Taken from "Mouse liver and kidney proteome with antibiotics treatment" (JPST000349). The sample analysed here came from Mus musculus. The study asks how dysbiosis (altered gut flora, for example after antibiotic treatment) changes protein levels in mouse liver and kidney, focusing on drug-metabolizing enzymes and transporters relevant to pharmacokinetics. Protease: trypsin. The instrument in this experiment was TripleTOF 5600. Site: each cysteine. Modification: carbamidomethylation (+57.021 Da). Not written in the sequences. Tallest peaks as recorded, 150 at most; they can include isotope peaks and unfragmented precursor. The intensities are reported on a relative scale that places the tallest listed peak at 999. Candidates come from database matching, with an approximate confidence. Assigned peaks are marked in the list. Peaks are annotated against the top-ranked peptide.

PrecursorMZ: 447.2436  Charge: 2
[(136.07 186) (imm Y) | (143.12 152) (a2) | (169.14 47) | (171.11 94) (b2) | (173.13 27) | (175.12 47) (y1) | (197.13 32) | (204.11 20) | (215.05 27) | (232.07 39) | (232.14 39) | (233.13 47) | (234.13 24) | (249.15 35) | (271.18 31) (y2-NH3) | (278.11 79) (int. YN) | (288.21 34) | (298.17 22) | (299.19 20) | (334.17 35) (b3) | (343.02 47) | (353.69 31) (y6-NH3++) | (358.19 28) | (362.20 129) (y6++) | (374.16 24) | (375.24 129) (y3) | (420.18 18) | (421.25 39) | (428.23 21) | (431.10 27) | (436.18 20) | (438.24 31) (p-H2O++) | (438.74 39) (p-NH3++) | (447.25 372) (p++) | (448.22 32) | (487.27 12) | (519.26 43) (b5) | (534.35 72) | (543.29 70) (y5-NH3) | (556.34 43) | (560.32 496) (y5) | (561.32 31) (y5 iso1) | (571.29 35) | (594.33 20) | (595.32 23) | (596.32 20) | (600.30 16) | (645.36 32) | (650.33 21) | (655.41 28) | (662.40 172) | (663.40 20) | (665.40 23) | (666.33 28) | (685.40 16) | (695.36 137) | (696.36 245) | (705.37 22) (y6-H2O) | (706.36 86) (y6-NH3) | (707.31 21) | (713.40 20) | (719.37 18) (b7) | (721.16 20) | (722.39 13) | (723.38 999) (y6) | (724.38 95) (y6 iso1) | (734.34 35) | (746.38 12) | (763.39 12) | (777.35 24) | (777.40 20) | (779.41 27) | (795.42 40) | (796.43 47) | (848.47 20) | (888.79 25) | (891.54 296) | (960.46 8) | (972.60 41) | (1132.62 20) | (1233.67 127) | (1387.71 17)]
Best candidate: GIYNASLR
Probability: 85%
Runners-up: another sequence or form (prob. 15%)
Modified residues: none
Elemental formula: C39H64N12O12
Precursor error: -4.5 ppm
Intensity explained: 57%
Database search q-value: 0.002
Organism: Mus musculus
Measured neutral mass: 892.473 Da